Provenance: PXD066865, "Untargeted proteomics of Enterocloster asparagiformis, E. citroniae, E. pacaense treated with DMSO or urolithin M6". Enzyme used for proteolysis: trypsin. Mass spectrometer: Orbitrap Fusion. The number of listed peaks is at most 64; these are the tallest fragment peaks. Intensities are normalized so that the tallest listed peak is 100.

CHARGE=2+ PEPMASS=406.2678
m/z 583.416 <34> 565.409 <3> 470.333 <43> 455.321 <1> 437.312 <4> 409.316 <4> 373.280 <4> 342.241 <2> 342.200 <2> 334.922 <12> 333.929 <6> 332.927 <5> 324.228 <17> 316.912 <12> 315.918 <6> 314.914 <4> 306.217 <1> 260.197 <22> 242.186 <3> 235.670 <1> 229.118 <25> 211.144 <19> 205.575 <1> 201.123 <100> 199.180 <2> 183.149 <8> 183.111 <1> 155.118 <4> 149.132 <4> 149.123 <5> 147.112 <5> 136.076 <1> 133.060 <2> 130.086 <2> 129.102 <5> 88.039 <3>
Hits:
* DLLPLLK - 45%
* DLPLLLK - 30%
The peaks leave doubt about the order of one residue pair.
Measured neutral mass: 810.521 Da
Peak annotations under the best match:
ion	m/z
a1	88.04
y1-18	129.10
y1-17	130.09
y1	147.11
internal LP-28	183.15
a2	201.12
internal LP	211.14
b2	229.12
y4^2	235.67
y2-18	242.19
y2	260.20
internal LLP	324.23
b3	342.20
y3	373.28
internal LLPL	437.31
y4	470.33
y5	583.42